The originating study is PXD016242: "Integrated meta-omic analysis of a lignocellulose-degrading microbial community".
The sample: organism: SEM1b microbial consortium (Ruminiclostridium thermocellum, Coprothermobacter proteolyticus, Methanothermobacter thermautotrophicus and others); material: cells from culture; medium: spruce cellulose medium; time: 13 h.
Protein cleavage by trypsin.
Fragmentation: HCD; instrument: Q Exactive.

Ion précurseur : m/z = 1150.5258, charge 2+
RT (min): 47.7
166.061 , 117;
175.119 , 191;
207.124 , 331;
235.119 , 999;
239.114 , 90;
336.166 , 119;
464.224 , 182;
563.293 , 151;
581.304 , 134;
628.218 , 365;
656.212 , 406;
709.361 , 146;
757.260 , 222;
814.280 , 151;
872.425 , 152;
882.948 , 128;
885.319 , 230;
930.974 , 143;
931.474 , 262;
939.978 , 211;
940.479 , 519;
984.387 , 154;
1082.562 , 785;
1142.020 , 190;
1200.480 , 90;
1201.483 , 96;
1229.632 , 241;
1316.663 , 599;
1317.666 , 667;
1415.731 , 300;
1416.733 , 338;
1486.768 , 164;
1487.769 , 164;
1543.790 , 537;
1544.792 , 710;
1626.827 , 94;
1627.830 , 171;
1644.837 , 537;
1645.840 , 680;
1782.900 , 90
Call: C(+39.99)YDPHTGAVSFPIYQSATFR, favoured
Neutral mass: 2299.037 Da
Peak identities: 175.119 y1 +R, 581.304 y5, 709.361 y6 +Q, 872.425 y7 +Y, 1082.562 y9 +PI, 1229.632 y10 +F, 1316.663 y11 +S, 1415.731 y12 +V, 1486.768 y13 +A, 1543.790 y14 +G, 1644.837 y15 +T, 939.978 y17²⁺ +PH, 656.212 b5, 757.260 b6 +T, 814.280 b7 +G, 885.319 b8 +A, 984.387 b9 +V, 563.293 y5-H2O, 1626.827 y15-H2O, 930.974 y17-H2O²⁺, 1200.480 b11-H2O, 628.218 a5, 1142.020 precursor-NH3²⁺, 207.124 int(PH-CO), 235.119 int(PH), 239.114 int(HT), 336.166 int(PHT), 464.224 int(PHTGA), 931.474 y17-H2O²⁺ iso1, 1201.483 b11-H2O iso1, 1317.666 y11 iso1, 1416.733 y12 iso1, 1487.769 y13 iso1, 1544.792 y14 iso1, 1627.830 y15-H2O iso1, 1645.840 y15 iso1